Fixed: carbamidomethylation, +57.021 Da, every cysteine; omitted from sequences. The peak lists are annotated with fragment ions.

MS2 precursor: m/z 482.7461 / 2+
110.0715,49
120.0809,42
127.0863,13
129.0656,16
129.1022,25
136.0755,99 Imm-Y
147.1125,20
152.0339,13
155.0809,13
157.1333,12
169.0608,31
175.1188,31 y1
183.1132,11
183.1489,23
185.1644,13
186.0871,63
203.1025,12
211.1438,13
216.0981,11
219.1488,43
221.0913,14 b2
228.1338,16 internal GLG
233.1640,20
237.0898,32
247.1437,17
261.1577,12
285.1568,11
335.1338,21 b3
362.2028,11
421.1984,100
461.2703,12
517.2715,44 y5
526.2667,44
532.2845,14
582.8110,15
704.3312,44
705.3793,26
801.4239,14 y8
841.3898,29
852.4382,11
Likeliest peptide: YGNLGLGDR
Certainty: near certain
Modified residues: none
Cleavages seen: 5 of 8
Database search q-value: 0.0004
From protein: Ultraviolet-B receptor UVR8 (UVR8, Q9FN03)
Location: 201-209
Protein's organism: Arabidopsis thaliana
Measured neutral mass: 963.478 Da
Likely co-fragmented peptide: GQVLPIHGDGSNVR/3 at m/z 483.59, with b2 186.0871, b3 285.1568, y5 532.2845, y7 704.3312, y8 841.3898

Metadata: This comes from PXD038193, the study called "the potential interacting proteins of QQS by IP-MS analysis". The sample derives from Arabidopsis thaliana. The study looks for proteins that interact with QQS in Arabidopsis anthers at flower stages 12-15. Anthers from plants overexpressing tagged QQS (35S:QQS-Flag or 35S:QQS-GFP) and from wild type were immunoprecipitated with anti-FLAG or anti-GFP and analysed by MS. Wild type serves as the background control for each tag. Conditions of this sample: material: anthers; time: flower stage 12-15; genotype: wild type; extract: anti-FLAG immunoprecipitation. Digestion protease: trypsin. The fragmentation method was HCD, and the measurements were made on LTQ.